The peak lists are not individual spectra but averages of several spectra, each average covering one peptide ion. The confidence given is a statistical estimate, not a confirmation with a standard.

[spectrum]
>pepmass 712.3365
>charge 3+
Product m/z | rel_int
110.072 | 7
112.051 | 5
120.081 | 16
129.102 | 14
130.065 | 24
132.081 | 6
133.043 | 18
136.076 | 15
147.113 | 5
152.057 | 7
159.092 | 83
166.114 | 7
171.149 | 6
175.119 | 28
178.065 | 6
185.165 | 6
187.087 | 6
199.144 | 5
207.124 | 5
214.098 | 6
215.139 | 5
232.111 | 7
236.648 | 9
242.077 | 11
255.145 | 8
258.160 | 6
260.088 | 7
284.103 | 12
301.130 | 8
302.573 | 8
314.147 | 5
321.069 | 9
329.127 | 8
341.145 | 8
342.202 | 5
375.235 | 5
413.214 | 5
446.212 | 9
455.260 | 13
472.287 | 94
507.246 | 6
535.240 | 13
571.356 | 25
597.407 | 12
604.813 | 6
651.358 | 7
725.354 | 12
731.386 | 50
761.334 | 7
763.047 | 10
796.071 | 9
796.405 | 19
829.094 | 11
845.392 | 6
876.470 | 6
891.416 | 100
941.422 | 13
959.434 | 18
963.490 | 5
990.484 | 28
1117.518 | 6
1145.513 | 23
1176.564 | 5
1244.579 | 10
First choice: WNPHPEPTWVC(cam)C(cam)VPSLR (0.99)
Chemical formula: C96H139N27O25S2
Cleavages seen: 11 of 16
Stretches of unproven order: W1-N2, P3-H4, P5-E6, P7-T8, S15-L16
Peak identities: 175.119 y1+, 375.235 y3+, 472.287 y4+, 236.648 y4++, 571.356 y5+, 731.386 y6+, 891.416 y7+, 446.212 y7++, 990.484 y8+, 1176.564 y9+, 301.130 b2+, 535.240 b4+, 761.334 b6+, 959.434 b8+, 1145.513 b9+, 1244.579 b10+, 455.260 y4-NH3+, 284.103 b2-NH3+, 941.422 b8-H2O+, 507.246 a4+, 1117.518 a9+, 321.069 internal C(cam)C(cam), 110.072 imm. H, 133.043 imm. C(cam), 159.092 imm. W

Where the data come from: The sample was sourced from Escherichia coli. The spectra were recorded with HCD fragmentation.